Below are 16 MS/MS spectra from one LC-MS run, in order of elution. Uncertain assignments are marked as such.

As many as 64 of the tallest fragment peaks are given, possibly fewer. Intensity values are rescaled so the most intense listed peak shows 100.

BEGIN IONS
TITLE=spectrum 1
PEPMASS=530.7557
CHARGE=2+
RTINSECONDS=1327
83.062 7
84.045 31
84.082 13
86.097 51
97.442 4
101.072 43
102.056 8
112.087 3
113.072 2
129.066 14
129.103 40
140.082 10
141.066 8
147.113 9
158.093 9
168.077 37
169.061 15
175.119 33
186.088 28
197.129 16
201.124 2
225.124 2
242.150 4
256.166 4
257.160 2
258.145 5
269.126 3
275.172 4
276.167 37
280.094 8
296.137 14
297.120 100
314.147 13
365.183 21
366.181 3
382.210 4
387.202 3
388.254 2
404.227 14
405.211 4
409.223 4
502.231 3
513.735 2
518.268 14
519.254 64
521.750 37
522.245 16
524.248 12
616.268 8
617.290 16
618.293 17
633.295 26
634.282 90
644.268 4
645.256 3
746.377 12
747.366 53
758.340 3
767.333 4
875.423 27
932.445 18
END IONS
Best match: QGQIDNQ(deam)TR
Reliability: weak, 60%
Other possibilities: QGQIDN(deam)QTR (weak, 40%)
Positional isomers that this scan does not fully resolve.
Labelled peaks for the first candidate:
ion	m/z
b3-NH3	297.12
y5	634.28
y4	519.25
y6	747.37
L/I immonium	86.10
a1	101.07
y2	276.17
precursor-H2O(2+)	521.75
b2-H2O	168.08
y1	175.12
Q-NH3 immonium	84.05
b2	186.09
y7	875.42
y6-H2O(2+)	365.18
y8	932.45
precursor-NH3(2+)	522.25
b2-NH3	169.06
b3-H2O	296.14
b3	314.15
b5-H2O	524.25
a2	158.09
y5-H2O	616.27
y3	405.21
b4-H2O	409.22
internal QI	242.15
b7-H2O	767.33
y3-H2O	387.20
y4-NH3	502.23
R-NH3 immonium	112.09

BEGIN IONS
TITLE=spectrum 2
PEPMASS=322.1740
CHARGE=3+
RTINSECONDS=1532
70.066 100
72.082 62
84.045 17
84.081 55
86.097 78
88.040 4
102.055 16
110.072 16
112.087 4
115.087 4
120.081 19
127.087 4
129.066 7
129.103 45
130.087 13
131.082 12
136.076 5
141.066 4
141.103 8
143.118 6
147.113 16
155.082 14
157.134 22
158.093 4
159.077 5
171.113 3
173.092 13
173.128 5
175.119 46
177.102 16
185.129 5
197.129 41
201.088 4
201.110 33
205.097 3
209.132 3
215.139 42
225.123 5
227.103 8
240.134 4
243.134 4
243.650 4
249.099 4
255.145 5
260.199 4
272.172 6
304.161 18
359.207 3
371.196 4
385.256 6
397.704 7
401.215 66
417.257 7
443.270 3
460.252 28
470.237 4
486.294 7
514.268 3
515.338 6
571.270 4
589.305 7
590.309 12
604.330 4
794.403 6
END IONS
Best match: unassigned

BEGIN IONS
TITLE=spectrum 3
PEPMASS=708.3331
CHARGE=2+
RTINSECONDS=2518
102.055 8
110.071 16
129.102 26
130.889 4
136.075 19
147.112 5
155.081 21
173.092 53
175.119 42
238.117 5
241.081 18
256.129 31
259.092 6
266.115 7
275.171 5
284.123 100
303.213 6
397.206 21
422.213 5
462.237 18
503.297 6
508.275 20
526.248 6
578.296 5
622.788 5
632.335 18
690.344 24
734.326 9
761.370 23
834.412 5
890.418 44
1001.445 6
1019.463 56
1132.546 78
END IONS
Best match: (+26)-EQLEEEEEAKR
Reliability: strong, 90%
Other possibilities: none in contention
Modified residues: an acetaldehyde adduct on the N-terminus; Cleavages seen: 8 of 10
Labelled peaks:
ion	m/z
b2	284.12
y9	1132.55
y8	1019.46
y7	890.42
y1	175.12
a2	256.13
y6	761.37
b3	397.21
internal EE-H2O	241.08
y5	632.34
E immonium	102.06
b2-H2O	266.12
y4	503.30
y8-H2O	1001.45
b4	526.25
internal EE	259.09
y2	303.21

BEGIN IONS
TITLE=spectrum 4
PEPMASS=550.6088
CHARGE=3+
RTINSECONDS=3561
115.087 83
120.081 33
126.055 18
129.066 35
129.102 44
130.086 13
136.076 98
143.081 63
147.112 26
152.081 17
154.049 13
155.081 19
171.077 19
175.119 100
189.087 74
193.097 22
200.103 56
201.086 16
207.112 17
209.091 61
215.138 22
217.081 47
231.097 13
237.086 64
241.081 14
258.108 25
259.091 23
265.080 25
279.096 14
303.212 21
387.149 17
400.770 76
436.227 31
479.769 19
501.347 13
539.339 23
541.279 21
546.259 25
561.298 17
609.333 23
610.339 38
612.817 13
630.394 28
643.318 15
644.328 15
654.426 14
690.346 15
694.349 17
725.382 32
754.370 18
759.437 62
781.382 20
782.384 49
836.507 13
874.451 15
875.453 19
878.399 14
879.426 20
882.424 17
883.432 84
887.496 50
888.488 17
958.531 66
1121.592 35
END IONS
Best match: AAGAEEYAQQ(deam)EVVKR
Reliability: strong, 95%
Other possibilities: none in contention
Modified residues: deamidation on Q10; Cleavages seen: 11 of 14
Labelled peaks:
ion	m/z
y1	175.12
Y immonium	136.08
a2	115.09
y8	958.53
b2	143.08
y6	759.44
b3	200.10
y7	887.50
y9	1121.59
y5	630.39
internal GAE	258.11
y2	303.21
y14-NH3(2+)	781.38
y8(2+)	479.77
y13(2+)	754.37
internal QQ(deam)E	387.15
y9(2+)	561.30
y11(2+)	690.35
y4	501.35

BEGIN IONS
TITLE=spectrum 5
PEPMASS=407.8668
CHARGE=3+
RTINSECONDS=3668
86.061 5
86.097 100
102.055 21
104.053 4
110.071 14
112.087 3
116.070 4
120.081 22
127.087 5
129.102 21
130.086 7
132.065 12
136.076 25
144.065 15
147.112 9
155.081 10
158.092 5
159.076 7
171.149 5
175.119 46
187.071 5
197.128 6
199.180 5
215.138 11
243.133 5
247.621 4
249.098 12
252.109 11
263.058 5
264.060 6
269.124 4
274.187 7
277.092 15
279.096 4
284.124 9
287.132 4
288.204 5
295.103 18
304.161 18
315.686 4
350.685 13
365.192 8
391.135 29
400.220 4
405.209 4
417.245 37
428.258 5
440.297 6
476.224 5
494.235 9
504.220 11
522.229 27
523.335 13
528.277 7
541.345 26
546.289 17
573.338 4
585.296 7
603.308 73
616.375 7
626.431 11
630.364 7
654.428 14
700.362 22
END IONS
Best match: (ac)-DHNIPGELER
Reliability: strong, 90%
Other possibilities: none in contention
Modified residues: acetylation on the N-terminus; Cleavages seen: 7 of 9
Labelled peaks:
ion	m/z
L/I immonium	86.10
y5	603.31
y1	175.12
y3	417.25
b3-H2O	391.14
b4	522.23
y6	700.36
E immonium	102.06
y2	304.16
b2	295.10
y4	546.29
b2-H2O	277.09
H immonium	110.07
y6(2+)	350.69
internal EL-CO	215.14
internal HN	252.11
b4-H2O	504.22
internal PG	155.08
internal PGE	284.12
a4	494.24
internal HNI	365.19
internal GE-CO	159.08
y5-H2O	585.30
y4-H2O	528.28
internal EL	243.13
internal GE	187.07
internal PG-CO	127.09
y1-NH3	158.09
y2-NH3	287.13
y3-NH3	400.22
R-NH3 immonium	112.09

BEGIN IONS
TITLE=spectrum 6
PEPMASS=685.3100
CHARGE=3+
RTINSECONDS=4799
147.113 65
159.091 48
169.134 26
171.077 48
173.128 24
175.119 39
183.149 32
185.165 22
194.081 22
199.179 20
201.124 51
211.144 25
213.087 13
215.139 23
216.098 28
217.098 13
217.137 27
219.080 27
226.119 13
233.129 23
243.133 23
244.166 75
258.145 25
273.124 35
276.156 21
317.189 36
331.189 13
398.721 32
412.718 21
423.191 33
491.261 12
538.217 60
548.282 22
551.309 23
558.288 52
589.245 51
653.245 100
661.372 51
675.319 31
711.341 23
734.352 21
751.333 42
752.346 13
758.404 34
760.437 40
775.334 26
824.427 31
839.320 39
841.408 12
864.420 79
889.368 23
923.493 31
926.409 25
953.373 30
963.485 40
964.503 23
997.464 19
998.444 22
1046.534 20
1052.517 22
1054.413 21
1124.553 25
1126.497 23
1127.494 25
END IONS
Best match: LMDGQETEDSDSQEVLQK isolated at M+2
Reliability: very weak, 35%
Other possibilities: none in contention
Labelled peaks:
ion	m/z
y4(2+)	244.17
y1	147.11
a2	217.14
b7	775.33
y2-NH3	258.15

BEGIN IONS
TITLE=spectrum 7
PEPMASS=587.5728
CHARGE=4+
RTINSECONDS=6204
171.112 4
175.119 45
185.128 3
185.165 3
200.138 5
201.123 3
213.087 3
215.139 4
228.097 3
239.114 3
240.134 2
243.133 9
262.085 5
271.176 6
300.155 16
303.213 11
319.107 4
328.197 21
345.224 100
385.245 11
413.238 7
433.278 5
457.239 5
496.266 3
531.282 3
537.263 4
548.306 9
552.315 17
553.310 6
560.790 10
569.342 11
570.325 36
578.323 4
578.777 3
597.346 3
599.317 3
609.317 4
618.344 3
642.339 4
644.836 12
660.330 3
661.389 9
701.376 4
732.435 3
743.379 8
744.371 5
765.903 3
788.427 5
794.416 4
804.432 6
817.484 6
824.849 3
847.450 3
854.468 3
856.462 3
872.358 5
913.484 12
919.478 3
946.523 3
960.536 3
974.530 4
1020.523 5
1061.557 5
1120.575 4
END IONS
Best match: RLEAELAAHEPAIQ(deam)GVLDTGKK
Reliability: strong, 95%
Other possibilities: none in contention
Modified residues: deamidation on Q14; Cleavages seen: 12 of 21
Labelled peaks:
ion	m/z
b12(2+)	644.84
b10(2+)	560.79
y6	661.39
y5	548.31
y8	817.48
y4	433.28
b15(2+)	794.42
b13(2+)	701.38
b11(2+)	609.32
b10	1120.58
b8	854.47
y5-NH3	531.28
b9(2+)	496.27
b5	599.32
b14(2+)	765.90
y9	946.52

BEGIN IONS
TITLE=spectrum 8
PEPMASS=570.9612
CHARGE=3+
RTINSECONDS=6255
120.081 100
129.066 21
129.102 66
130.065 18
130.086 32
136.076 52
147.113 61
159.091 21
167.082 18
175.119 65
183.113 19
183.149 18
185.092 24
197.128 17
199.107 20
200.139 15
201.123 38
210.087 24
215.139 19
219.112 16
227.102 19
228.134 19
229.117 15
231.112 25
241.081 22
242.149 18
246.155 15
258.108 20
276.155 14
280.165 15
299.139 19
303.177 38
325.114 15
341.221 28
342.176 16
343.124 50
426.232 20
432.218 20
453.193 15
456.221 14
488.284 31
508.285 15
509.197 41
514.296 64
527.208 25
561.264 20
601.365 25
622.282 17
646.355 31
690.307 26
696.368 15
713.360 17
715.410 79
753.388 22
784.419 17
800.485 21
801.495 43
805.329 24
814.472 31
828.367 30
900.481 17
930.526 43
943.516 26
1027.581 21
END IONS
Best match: (ac)-ANDPSLQEVNLNNIK
Reliability: strong, 90%
Other possibilities: none in contention
Modified residues: acetylation on the N-terminus; Cleavages seen: 8 of 14
Labelled peaks:
ion	m/z
y6	715.41
y1-H2O	129.10
y1	147.11
b3	343.12
b5-H2O	509.20
y1-NH3	130.09
y4	488.28
y7	814.47
y8	943.52
y5	601.37
b5	527.21
b2-H2O	210.09
internal PSLQ	426.23
b6-H2O	622.28
internal NLN	342.18
b3-H2O	325.11
internal NLNN	456.22

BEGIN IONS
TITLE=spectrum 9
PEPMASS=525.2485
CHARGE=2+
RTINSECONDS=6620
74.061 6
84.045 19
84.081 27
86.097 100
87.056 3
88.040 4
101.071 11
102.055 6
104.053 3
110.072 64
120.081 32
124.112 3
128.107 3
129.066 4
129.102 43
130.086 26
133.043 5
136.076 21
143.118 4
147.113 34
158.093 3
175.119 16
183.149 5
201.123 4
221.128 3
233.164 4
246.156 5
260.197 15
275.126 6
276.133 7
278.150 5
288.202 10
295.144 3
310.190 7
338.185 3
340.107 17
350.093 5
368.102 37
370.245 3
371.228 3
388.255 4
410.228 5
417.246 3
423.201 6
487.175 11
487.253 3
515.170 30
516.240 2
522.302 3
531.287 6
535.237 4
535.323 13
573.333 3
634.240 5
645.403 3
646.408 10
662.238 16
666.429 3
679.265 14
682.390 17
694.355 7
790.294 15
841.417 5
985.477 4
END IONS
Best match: C(pyrocam)SHFFQLK
Reliability: moderate, 75%
Other possibilities: none in contention
Labelled peaks:
ion	m/z
L/I immonium	86.10
H immonium	110.07
y1-H2O	129.10
b3	368.10
y1	147.11
F immonium	120.08
b4	515.17
K-NH3 immonium	84.08
y1-NH3	130.09
Q-NH3 immonium	84.05
a3	340.11
y5	682.39
b5	662.24
b6	790.29
y2	260.20
y4	535.32
a4	487.18
Q immonium	101.07
internal FQ	276.13
internal FFQ	423.20
b3-H2O	350.09
y6(2+)	410.23
a5	634.24
y3	388.26
internal FF	295.14
y3-H2O	370.25
y3-NH3	371.23
precursor-H2O(2+)	516.24

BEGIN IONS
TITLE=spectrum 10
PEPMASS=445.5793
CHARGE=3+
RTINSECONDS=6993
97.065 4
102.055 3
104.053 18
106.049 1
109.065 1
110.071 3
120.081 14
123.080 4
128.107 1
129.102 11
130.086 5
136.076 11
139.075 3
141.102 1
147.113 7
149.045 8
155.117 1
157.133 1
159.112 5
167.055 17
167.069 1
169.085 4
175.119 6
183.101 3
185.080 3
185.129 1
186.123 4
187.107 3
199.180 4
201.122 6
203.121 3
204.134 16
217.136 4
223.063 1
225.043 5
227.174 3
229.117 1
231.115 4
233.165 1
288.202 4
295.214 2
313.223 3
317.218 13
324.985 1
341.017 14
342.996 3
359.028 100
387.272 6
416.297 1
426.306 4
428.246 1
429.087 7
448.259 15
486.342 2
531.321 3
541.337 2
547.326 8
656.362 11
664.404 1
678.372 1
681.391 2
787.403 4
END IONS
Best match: KAILDDMVMLGK isolated at M+1
Reliability: very strong, 99%
Other possibilities: none in contention
Modified residues: none; Cleavages seen: 9 of 11
Labelled peaks:
ion	m/z
M immonium	104.05
y2	204.13
y4	448.26
y3	317.22
y1-H2O	129.10
b6	656.36
y5	547.33
y1	147.11
y3(2+)	159.11
y1-NH3	130.09
b7	787.40
y2-H2O	186.12
b4	426.31
y2-NH3	187.11
b3	313.22
b3-H2O	295.21
b5	541.34
y6	678.37

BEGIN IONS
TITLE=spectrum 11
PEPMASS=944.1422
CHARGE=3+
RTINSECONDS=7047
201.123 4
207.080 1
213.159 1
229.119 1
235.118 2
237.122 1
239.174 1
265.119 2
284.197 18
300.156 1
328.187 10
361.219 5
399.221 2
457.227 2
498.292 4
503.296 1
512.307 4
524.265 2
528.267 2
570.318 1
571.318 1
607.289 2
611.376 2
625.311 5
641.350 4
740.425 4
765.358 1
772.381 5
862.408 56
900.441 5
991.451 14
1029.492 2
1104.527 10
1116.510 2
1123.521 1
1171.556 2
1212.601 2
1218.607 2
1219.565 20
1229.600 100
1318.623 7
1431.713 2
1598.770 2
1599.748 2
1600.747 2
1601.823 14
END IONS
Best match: GEIIDPFVEVEVIGLPVDC(cam)SKEQTR isolated at M+1
Reliability: weak, 60%
Other possibilities: none in contention
Labelled peaks:
ion	m/z
y10	1219.57
y14	1601.82
y9-H2O	1104.53
b6	625.31
b7	772.38
b5	528.27
b3	300.16

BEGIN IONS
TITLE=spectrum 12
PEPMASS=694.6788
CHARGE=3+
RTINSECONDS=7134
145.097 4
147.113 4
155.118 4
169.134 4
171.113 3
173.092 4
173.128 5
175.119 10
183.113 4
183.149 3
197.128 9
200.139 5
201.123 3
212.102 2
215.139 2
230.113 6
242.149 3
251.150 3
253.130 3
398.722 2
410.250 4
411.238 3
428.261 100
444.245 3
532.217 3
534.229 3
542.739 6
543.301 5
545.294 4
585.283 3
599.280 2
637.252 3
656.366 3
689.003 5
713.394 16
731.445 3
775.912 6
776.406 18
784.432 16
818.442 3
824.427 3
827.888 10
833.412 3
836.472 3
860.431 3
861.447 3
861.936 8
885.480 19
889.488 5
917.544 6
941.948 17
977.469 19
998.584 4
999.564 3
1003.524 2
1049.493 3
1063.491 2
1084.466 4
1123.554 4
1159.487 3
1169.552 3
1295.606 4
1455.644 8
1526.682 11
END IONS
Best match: no peptide assigned

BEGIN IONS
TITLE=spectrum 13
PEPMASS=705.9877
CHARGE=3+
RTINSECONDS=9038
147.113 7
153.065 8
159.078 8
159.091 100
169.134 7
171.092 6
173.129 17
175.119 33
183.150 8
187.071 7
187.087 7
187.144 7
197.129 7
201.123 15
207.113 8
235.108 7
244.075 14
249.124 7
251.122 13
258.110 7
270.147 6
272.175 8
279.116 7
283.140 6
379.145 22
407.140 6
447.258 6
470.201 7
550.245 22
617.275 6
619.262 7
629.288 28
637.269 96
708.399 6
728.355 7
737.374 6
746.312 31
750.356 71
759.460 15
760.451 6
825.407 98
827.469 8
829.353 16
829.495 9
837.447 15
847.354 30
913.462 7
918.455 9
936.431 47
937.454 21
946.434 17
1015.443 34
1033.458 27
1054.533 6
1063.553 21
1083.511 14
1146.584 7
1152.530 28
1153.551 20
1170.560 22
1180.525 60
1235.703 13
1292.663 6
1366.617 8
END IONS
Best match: (+26)-RGDDFETVSFWLSNTC(cam)R
Reliability: weak, 50%
Other possibilities: none in contention
Labelled peaks:
ion	m/z
W immonium	159.09
y5	637.27
y6	750.36
b10	1180.53
y7	936.43
b9-H2O	1015.44
y1	175.12
b6	746.31
b7	847.35
y9-H2O	1152.53
b9	1033.46
y4	550.25
internal TV-CO	173.13
b8	946.43
b7-H2O	829.35
internal TV	201.12
y8	1083.51
internal SF-CO	207.11
b11	1366.62
y5-H2O	619.26
b4	470.20
internal SF	235.11
b5	617.28

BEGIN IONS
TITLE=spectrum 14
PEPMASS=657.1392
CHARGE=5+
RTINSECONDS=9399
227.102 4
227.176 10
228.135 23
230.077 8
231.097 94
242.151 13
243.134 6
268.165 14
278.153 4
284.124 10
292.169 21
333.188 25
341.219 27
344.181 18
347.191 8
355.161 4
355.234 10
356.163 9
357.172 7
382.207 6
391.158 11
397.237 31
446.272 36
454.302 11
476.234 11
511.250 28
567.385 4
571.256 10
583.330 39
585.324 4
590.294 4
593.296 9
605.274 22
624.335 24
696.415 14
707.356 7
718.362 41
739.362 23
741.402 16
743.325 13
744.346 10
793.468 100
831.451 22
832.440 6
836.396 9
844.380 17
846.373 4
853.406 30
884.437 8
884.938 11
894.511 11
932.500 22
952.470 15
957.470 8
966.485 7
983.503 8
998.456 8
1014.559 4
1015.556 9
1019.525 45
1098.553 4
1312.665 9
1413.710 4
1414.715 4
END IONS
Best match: TEIVQLLLQHMAHPDAATTN(-nh3)GYTPLHISAR
Reliability: very weak, 35%
Other possibilities: none in contention
Labelled peaks:
ion	m/z
y7	793.47
b2	231.10
y5	583.33
y4	446.27
y7(2+)	397.24
internal IVQ	341.22
y3	333.19
y5(2+)	292.17
b3	344.18
y6	696.42
internal IVQL	454.30
y17(2+) M+1	884.94
y8	894.51
internal QLL	355.23
internal PDA	284.12
y12	1312.67
y17(2+)	884.44
y13(2+)	707.36
internal PDAA	355.16
y13 M+1	1414.72
y13	1413.71

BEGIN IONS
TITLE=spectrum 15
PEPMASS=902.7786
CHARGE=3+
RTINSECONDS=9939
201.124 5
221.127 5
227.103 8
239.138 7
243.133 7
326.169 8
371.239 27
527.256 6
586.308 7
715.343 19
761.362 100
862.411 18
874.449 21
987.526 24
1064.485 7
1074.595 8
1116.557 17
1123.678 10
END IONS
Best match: (ac)-LTSLEEFMAANNNLELIPESLC(cam)R
Reliability: weak, 40%
Other possibilities: none in contention
Labelled peaks:
ion	m/z
y6	761.36
y8	987.53
y7	874.45
b6	715.34
b7	862.41
y9	1116.56
internal PE	227.10
b3-H2O	326.17
b5	586.31
b2-H2O	239.14
internal LE	243.13
b9	1064.49
internal SL	201.12

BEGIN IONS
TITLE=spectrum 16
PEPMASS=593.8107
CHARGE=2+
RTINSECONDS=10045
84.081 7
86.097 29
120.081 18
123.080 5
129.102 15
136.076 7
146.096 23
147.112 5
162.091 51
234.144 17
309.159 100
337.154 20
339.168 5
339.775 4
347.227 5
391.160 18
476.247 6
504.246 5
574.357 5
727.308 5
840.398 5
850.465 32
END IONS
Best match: (+26)-FYFENLLSK
Reliability: strong, 85%
Other possibilities: none in contention
Modified residues: an acetaldehyde adduct on the N-terminus; Cleavages seen: 6 of 8
Labelled peaks:
ion	m/z
a2	309.16
y7	850.47
L/I immonium	86.10
a1	146.10
b2	337.15
internal FEN	391.16
F immonium	120.08
y2	234.14
y1-H2O	129.10
Y immonium	136.08
K-NH3 immonium	84.08
b5	727.31
b6	840.40
y1	147.11
y3	347.23
y5	574.36
internal FENL	504.25

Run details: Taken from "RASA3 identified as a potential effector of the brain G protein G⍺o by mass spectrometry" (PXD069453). The sample comes from Mus musculus. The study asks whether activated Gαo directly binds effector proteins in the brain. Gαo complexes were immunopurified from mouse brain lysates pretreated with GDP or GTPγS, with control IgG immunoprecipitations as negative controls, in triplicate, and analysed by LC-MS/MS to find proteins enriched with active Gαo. Sample conditions: material: whole brain lysate immunoprecipitate; treatment: anti-Gαo IP, GDP; dose: 100 µM nucleotide; extract: gel plug in-gel tryptic digest. Digestion was done with trypsin. Instrument of acquisition: Q Exactive Plus.